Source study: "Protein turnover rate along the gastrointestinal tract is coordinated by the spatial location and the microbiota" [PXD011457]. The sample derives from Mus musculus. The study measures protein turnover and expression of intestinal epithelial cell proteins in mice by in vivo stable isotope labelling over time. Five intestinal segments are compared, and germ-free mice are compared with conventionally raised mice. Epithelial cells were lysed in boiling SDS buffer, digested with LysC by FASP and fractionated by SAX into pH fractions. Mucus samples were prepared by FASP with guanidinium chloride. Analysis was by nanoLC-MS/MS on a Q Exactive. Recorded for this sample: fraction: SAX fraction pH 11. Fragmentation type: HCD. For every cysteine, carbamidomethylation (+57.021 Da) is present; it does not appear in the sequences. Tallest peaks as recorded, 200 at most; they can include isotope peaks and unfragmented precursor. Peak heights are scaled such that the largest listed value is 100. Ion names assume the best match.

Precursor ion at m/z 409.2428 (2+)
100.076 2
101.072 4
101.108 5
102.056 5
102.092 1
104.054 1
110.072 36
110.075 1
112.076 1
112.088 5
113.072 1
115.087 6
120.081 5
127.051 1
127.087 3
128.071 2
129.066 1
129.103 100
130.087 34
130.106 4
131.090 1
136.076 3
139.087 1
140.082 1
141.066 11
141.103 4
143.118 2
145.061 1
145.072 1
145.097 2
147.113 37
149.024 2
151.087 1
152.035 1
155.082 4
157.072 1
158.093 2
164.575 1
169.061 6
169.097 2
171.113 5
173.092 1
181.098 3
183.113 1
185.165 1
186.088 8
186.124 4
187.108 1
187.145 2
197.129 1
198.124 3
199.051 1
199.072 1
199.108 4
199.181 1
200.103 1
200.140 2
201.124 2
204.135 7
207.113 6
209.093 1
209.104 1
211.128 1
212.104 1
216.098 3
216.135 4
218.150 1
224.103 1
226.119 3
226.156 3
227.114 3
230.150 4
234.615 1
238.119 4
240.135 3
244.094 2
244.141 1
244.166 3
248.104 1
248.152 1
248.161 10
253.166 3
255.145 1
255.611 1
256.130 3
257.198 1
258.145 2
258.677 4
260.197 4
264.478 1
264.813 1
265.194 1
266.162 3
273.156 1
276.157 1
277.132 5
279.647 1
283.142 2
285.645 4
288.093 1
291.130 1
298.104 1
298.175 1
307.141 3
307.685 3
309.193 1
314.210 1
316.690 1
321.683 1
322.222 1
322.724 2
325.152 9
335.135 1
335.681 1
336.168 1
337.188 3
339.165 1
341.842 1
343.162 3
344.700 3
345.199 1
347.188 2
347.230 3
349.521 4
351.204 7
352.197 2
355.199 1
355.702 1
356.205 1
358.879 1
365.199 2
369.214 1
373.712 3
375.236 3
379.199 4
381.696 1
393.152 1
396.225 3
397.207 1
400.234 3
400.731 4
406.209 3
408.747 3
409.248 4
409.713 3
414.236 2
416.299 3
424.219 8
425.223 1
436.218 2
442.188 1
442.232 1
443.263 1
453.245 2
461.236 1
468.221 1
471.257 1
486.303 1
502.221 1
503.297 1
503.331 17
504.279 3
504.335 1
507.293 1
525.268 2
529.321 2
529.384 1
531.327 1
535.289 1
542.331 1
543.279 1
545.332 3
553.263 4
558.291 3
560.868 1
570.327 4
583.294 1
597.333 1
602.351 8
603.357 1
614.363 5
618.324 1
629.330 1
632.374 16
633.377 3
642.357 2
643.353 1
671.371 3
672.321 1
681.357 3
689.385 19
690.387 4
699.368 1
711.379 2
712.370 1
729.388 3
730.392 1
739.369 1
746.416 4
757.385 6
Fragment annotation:
m/z 147.113: y1
m/z 248.161: y2
m/z 347.230: y3
m/z 545.332: y5
m/z 602.351: y6
m/z 689.385: y7
m/z 216.135: b2
m/z 273.156: b3
m/z 471.257: b5
m/z 570.327: b6
m/z 671.371: b7
m/z 129.103: y1-18
m/z 130.087: y1-17
m/z 230.150: y2-18
m/z 198.124: b2-18
m/z 199.108: b2-17
m/z 255.145: b3-18
m/z 256.130: b3-17
m/z 352.197: b4-18
m/z 453.245: b5-18
m/z 101.108: a1
m/z 443.263: a5
m/z 542.331: a6
m/z 400.234: precursor-18^2+
m/z 400.731: precursor-17^2+
m/z 298.175: int. PTV
m/z 343.162: int. SGPT
m/z 355.199: int. GPTV
m/z 130.106: y1-18 iso1
m/z 131.090: y1-17 iso1
m/z 603.357: y6 iso1
m/z 690.387: y7 iso1
Proposed peptide: KSGPTVTK 99%
Mods: none; Monoisotopic mass: 816.4705 Da; Precursor mass error: +0.6 ppm; Intensity explained: 39%; From protein: Probable ATP-dependent RNA helicase DDX46 (Ddx46, Q569Z5); Residues: 256-263; Measured neutral mass: 816.471 Da
Probable co-eluting peptide: ANESRLK (2+), giving b2 186.088, y2 260.197, y3 416.299, y4 503.331, y5 632.374, y6 746.416